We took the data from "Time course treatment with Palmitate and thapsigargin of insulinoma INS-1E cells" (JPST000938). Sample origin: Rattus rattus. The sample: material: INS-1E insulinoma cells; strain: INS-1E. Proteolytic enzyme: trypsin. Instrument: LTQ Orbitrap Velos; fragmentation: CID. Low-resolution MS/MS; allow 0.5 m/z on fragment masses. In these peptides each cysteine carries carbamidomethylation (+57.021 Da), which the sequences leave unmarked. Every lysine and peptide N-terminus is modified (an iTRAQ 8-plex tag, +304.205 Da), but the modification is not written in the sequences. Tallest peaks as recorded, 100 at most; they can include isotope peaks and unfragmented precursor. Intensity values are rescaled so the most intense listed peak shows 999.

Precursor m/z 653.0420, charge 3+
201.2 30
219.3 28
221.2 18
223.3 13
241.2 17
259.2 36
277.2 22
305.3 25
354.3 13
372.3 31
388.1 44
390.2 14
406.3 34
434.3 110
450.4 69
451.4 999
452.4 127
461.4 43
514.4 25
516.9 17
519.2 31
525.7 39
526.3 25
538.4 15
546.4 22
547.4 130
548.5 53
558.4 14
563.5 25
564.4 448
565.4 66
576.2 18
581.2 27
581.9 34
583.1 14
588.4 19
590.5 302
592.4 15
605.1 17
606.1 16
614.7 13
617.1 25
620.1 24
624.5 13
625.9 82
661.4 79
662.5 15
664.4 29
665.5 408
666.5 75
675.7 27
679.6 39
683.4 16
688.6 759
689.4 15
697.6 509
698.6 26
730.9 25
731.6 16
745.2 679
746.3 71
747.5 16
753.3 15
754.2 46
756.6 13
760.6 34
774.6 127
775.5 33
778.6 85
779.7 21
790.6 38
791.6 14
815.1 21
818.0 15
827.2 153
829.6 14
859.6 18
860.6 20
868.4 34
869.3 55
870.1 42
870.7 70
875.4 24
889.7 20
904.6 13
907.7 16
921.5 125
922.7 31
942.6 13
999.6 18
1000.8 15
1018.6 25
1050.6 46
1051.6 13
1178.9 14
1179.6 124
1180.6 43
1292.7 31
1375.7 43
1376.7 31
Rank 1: EINLM[+15.9949]EELTLK
Confidence in the match: confident, 99%
Elemental formula: C72[13C]14H149N19[15N]2O27S; Matched intensity: 74%; Protein match: Probable ATP-dependent RNA helicase DDX6 (Ddx6, D3ZD73); Cleavage: one end was not made by the enzyme; Residues the ladder does not order: none
Fragment ions: 451.4: y_1, 688.6: b_9-H2O++, 745.2: b_10-H2O++, 697.6: b_9++, 564.4: y_2, 665.5: y_3, 590.5: b_7++, 547.4: b_2, 452.4: y_1 M+1, 774.6: b_4, 921.5: b_5, 1179.6: b_7, 434.3: b_1, 778.6: y_4, 661.4: b_3, 666.5: y_3 M+1, 565.4: y_2 M+1, 548.5: b_2 M+1, 1050.6: b_6, 1180.6: b_7 M+1, 461.4: b_5++, 760.6: y_4-H2O, 406.3: a_1, 775.5: b_4 M+1, 1292.7: b_8, 922.7: b_5 M+1, 546.4: y_2-H2O, 779.7: y_4 M+1, 662.5: b_3 M+1, 1051.6: b_6 M+1